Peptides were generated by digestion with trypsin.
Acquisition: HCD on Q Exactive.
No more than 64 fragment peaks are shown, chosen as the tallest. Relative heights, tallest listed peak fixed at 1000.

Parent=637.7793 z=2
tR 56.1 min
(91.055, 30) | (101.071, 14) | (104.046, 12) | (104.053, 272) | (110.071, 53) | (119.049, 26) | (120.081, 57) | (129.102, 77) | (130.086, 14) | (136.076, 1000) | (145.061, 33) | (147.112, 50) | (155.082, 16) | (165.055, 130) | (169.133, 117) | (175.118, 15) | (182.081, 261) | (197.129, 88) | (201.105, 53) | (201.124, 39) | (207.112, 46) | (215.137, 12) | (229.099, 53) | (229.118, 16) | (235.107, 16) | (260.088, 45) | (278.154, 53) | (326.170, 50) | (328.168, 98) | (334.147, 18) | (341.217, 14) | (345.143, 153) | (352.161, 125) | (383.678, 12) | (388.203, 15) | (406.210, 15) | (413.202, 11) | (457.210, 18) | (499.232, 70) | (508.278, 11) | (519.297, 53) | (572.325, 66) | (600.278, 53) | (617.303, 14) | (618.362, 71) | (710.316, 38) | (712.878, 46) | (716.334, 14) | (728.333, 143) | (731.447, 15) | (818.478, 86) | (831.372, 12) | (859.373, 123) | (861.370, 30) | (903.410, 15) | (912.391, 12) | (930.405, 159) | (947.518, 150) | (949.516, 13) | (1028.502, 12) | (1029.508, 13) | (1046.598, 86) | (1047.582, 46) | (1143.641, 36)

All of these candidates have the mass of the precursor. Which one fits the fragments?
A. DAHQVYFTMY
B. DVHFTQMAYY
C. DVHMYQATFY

Answer: B

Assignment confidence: 99%
Assigned peaks:
182.081,y(1)+
345.143,y(2)+
352.161,b(3)+
499.232,b(4)+
600.278,b(5)+
728.333,b(6)+
859.373,b(7)+
930.405,b(8)+
334.147,b(3)-H2O+
207.112,internal-AY-CO
235.107,internal-AY
101.071,immonium Q
104.053,immonium M
110.071,immonium H
120.081,immonium F
136.076,immonium Y